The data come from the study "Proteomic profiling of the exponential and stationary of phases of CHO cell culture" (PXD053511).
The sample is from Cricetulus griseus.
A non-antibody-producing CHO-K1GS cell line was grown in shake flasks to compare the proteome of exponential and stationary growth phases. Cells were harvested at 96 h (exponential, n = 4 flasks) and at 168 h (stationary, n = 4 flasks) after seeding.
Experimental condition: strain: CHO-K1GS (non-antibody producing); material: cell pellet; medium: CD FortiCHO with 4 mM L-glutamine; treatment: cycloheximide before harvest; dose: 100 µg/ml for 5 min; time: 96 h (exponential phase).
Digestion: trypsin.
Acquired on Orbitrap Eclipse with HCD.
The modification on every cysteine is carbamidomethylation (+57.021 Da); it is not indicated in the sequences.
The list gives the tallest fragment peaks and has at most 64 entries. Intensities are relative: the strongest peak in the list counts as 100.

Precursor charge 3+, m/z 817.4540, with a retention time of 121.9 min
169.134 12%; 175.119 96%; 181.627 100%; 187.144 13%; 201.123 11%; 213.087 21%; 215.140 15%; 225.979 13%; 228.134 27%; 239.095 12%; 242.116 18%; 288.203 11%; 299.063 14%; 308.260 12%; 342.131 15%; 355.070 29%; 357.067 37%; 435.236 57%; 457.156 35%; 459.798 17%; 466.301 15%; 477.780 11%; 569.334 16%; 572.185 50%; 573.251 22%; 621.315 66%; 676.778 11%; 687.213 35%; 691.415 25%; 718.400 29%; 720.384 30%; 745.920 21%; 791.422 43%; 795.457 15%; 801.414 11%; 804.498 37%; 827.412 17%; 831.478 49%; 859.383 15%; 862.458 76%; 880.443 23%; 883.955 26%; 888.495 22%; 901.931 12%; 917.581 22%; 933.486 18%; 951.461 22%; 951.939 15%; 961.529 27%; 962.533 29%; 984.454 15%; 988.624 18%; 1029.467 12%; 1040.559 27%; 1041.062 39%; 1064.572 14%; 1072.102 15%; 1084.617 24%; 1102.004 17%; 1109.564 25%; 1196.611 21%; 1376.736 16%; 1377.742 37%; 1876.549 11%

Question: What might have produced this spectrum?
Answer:
1. PLLAAGPALIASGDELVAAVWPYR: 99%

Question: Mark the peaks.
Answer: 175.119 = y1, 435.236 = y3, 466.301 = b5, 621.315 = y4, 691.415 = b8, 720.384 = y5, 791.422 = y6, 804.498 = b9, 862.458 = y7, 917.581 = b10, 961.529 = y8, 962.533 = y8 isotope, 988.624 = b11, 1376.736 = b15

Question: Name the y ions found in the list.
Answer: y1, y3, y4, y5, y6, y7 and y8.

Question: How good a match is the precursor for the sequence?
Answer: m/z calculated: 817.4529. Resulting error: +1.3 ppm.

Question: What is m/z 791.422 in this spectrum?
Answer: At m/z 791.422: y6, corresponding to the last 6 residues (AVWPYR), charge 1+.

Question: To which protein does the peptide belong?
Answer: Endoplasmic reticulum transmembrane helix translocase (H671_1g1170, A0A061INW5), residues 31 to 54 (not unique: other genes encoding it, 1).